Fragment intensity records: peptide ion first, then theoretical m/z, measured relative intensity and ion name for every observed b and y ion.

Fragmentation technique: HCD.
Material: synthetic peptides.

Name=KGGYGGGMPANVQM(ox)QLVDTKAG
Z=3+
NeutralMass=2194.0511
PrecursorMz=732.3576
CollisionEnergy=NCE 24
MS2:
x:136.074; int:12; ion:Imm-Y
x:147.076; int:13; ion:y2
x:275.171; int:35; ion:y3
x:376.219; int:36; ion:y4
x:403.187; int:9; ion:b9^2+
x:406.208; int:9; ion:b4
x:438.705; int:9; ion:b10^2+
x:489.750; int:11; ion:y9^2+
x:491.246; int:81; ion:y5
x:495.727; int:32; ion:b11^2+
x:545.261; int:53; ion:b12^2+
x:553.779; int:15; ion:y10^2+
x:577.273; int:7; ion:b7
x:590.314; int:47; ion:y6
x:603.313; int:16; ion:y11^2+
x:609.290; int:9; ion:b13^2+
x:660.335; int:9; ion:y12^2+
x:682.808; int:45; ion:b14^2+
x:703.398; int:25; ion:y7
x:708.313; int:100; ion:b8
x:744.380; int:18; ion:y14^2+
x:746.837; int:38; ion:b15^2+
x:803.379; int:56; ion:b16^2+
x:831.457; int:20; ion:y8
x:852.913; int:28; ion:b17^2+
x:876.403; int:25; ion:b10
x:910.427; int:8; ion:b18^2+
x:960.951; int:17; ion:b19^2+
x:978.492; int:34; ion:y9
x:990.446; int:42; ion:b11
x:1089.515; int:34; ion:b12
x:1106.551; int:24; ion:y10
x:1217.573; int:15; ion:b13

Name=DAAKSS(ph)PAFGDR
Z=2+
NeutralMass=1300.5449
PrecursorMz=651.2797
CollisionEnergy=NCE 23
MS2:
x:175.119; int:22; ion:y1
x:187.071; int:12; ion:b2
x:258.108; int:11; ion:b3
x:347.167; int:26; ion:y3
x:386.203; int:13; ion:b4
x:473.235; int:8; ion:b5
x:494.236; int:13; ion:y4
x:522.729; int:29; ion:y9^2+
x:558.248; int:37; ion:y10^2+
x:593.766; int:90; ion:y11^2+
x:640.234; int:28; ion:b6
x:662.326; int:100; ion:y6
x:829.324; int:10; ion:y7
x:916.356; int:47; ion:y8
x:955.392; int:10; ion:b9
x:1044.451; int:10; ion:y9
x:1127.441; int:17; ion:b11

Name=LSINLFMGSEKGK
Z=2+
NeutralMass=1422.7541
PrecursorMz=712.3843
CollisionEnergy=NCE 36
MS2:
x:147.113; int:14; ion:y1
x:201.123; int:58; ion:b2
x:204.134; int:24; ion:y2
x:332.229; int:49; ion:y3
x:428.250; int:22; ion:b4
x:461.272; int:15; ion:y4
x:548.304; int:15; ion:y5
x:605.325; int:55; ion:y6
x:736.366; int:80; ion:y7
x:883.434; int:100; ion:y8
x:996.518; int:36; ion:y9
x:1110.561; int:40; ion:y10
x:1223.645; int:12; ion:y11
x:1310.677; int:4; ion:y12

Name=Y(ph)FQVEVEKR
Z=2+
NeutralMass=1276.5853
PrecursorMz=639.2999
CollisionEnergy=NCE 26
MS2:
x:175.119; int:17; ion:y1
x:303.214; int:42; ion:y2
x:391.105; int:33; ion:b2
x:432.257; int:31; ion:y3
x:444.251; int:49; ion:y7^2+
x:517.785; int:24; ion:y8^2+
x:519.164; int:44; ion:b3
x:531.325; int:36; ion:y4
x:618.232; int:27; ion:b4
x:660.367; int:100; ion:y5
x:747.275; int:16; ion:b5
x:759.436; int:84; ion:y6
x:846.343; int:11; ion:b6
x:887.495; int:34; ion:y7
x:975.386; int:9; ion:b7

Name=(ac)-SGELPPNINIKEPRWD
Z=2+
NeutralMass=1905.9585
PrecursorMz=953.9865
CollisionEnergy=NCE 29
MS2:
x:187.071; int:12; ion:b2
x:316.114; int:35; ion:b3
x:429.198; int:8; ion:b4
x:526.251; int:1; ion:b5
x:573.278; int:22; ion:y4
x:691.365; int:4; ion:y11^2+
x:702.321; int:4; ion:y5
x:739.891; int:100; ion:y12^2+
x:794.428; int:1; ion:b14^2+
x:796.433; int:6; ion:y13^2+
x:830.416; int:5; ion:y6
x:850.430; int:2; ion:b8
x:889.465; int:2; ion:y15^2+
x:943.500; int:2; ion:y7
x:1057.542; int:5; ion:y8
x:1170.627; int:2; ion:y9
x:1284.670; int:1; ion:y10
x:1334.695; int:4; ion:b12
x:1381.722; int:8; ion:y11
x:1478.775; int:20; ion:y12

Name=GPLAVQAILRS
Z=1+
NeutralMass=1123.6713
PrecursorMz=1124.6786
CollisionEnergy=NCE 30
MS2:
x:155.081; int:10; ion:b2
x:268.166; int:18; ion:b3
x:339.203; int:40; ion:b4
x:375.235; int:18; ion:y3
x:438.271; int:44; ion:b5
x:488.319; int:12; ion:y4
x:559.356; int:25; ion:y5
x:566.330; int:30; ion:b6
x:637.367; int:70; ion:b7
x:750.451; int:79; ion:b8
x:857.520; int:11; ion:y8
x:863.535; int:28; ion:b9
x:1019.636; int:100; ion:b10

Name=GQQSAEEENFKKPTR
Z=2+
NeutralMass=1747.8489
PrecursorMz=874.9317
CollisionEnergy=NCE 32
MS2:
x:175.119; int:11; ion:y1
x:186.087; int:34; ion:b2
x:314.146; int:11; ion:b3
x:373.219; int:100; ion:y3
x:401.178; int:6; ion:b4
x:501.314; int:49; ion:y4
x:601.258; int:6; ion:b6
x:629.409; int:17; ion:y5
x:674.846; int:9; ion:y11^2+
x:718.362; int:11; ion:y12^2+
x:776.478; int:11; ion:y6
x:782.392; int:23; ion:y13^2+
x:859.343; int:6; ion:b8
x:890.521; int:17; ion:y7
x:1019.563; int:17; ion:y8
x:1120.454; int:6; ion:b10
x:1148.606; int:23; ion:y9
x:1277.648; int:34; ion:y10
x:1348.686; int:20; ion:y11
x:1376.644; int:20; ion:b12
x:1435.718; int:26; ion:y12
x:1563.776; int:11; ion:y13